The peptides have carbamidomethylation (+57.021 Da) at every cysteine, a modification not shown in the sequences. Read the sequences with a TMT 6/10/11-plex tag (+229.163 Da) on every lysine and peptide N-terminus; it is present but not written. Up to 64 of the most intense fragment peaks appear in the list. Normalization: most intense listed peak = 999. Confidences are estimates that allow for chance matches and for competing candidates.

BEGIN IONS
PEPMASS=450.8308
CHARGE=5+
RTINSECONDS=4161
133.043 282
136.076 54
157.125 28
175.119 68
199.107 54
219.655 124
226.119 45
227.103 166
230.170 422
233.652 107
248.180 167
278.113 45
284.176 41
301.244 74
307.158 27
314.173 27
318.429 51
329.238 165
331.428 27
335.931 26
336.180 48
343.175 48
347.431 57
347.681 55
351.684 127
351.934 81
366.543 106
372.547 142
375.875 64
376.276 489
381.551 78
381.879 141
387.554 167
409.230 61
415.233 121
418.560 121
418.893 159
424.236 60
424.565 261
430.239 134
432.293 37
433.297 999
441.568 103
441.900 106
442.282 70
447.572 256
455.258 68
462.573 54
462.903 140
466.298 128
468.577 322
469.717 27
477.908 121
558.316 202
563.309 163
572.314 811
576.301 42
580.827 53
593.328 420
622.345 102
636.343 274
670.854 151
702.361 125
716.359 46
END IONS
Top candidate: VHTGERPHQCPECGK (99%)
Formula: C88[13C]8H154N28[15N]2O28S2 | Bond coverage: 10 of 14 | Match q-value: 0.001 | From protein: DNA-binding protein REPIN1 (REPIN1, Q9BWE0) | Position in protein: 257-271 | Protein's organism: Homo sapiens | Observed mass: 2249.118 Da | Order not shown by the fragments: G4-R6, P7-H8, P11-E12
Explained peaks: imm. C(cam) = 133.04, int(PE-CO) = 199.11, int(PE) = 227.10, intact tag = 230.17, b2++ = 233.65, b3++ = 284.18, a1 = 301.24, b1 = 329.24, int(GER) = 343.18, y1 = 376.28, b8+++ = 381.88, b9+++ = 424.57, y2 = 433.30, b6++ = 455.26, b2 = 466.30, b10+++ = 477.91, b8-H2O++ = 563.31, b8++ = 572.31, y3-NH3 = 576.30, y3 = 593.33, b9++ = 636.34, b10++ = 716.36

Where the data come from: The sample analysed here came from Homo sapiens. The protease used was trypsin. Instrument: Q Exactive, HCD.